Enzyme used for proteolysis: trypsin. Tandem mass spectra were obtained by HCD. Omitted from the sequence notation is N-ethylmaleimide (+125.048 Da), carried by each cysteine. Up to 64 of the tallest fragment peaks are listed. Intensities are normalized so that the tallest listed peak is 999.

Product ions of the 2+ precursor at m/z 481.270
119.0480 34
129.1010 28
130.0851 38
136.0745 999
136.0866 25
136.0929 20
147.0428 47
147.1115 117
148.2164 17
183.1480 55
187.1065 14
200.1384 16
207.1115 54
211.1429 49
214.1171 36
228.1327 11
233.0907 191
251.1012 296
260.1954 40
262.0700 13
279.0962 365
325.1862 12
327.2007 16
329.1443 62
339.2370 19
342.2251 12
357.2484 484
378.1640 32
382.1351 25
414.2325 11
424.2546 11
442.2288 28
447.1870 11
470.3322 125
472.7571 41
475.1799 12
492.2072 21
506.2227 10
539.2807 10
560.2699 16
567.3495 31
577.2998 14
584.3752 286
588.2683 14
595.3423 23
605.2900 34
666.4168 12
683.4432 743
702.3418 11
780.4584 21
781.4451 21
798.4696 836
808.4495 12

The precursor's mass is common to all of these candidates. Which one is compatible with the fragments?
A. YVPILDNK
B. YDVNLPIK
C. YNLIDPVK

B fits best.

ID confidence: very strong
Assigned peaks: 147.1115 is y1+, 260.1954 is y2+, 357.2484 is y3+, 470.3322 is y4+, 584.3752 is y5+, 683.4432 is y6+, 342.2251 is y6++, 798.4696 is y7+, 279.0962 is b2+, 378.1640 is b3+, 492.2072 is b4+, 605.2900 is b5+, 702.3418 is b6+, 129.1010 is y1-H2O+, 130.0851 is y1-NH3+, 339.2370 is y3-H2O+, 567.3495 is y5-NH3+, 666.4168 is y6-NH3+, 780.4584 is y7-H2O+, 781.4451 is y7-NH3+, 475.1799 is b4-NH3+, 588.2683 is b5-NH3+, 251.1012 is a2+, 577.2998 is a5+, 472.7571 is parent-NH3++, 183.1480 is internal LP-CO, 200.1384 is internal NL-CO, 211.1429 is internal LP, 214.1171 is internal VN, 228.1327 is internal NL, 325.1862 is internal NLP, 327.2007 is internal VNL, 329.1443 is internal DVN, 424.2546 is internal VNLP, 442.2288 is internal DVNL, 136.0745 is immonium Y